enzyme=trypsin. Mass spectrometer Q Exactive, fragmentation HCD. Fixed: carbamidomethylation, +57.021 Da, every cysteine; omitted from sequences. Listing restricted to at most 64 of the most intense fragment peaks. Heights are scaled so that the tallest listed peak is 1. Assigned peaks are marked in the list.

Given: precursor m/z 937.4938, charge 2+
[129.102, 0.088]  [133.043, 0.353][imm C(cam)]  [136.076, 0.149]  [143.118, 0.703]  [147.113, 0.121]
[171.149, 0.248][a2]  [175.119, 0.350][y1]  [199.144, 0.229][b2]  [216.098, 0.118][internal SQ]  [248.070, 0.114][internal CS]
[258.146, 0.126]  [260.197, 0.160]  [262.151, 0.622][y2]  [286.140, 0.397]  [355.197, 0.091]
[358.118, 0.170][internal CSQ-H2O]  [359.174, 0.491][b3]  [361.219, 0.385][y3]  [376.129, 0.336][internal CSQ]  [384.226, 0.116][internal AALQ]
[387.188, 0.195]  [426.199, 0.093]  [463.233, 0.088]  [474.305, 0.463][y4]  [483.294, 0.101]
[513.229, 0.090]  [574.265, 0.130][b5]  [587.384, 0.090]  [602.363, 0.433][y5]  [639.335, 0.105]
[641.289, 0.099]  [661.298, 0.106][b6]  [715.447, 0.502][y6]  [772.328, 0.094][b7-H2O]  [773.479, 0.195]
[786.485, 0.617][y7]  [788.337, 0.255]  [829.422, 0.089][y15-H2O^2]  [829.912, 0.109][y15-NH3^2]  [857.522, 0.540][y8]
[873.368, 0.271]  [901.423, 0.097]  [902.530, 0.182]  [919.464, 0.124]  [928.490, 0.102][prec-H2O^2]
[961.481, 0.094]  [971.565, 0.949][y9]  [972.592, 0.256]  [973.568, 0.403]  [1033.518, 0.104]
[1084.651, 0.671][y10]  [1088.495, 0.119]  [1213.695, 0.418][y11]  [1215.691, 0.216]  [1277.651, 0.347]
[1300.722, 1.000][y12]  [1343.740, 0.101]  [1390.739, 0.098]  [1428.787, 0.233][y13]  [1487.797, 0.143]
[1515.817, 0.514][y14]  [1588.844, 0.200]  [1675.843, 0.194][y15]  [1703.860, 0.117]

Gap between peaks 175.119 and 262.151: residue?
Delta = 87.032; match: serine (S) (residue mass 87.032).

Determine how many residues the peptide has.
It contains 17 residues.

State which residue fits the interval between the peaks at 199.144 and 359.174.
Measured gap 160.030 versus residue mass 160.031: a match to cysteine (C) with carbamidomethylation.

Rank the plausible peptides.
1. VVCSQSELNAALQLVSR - near certain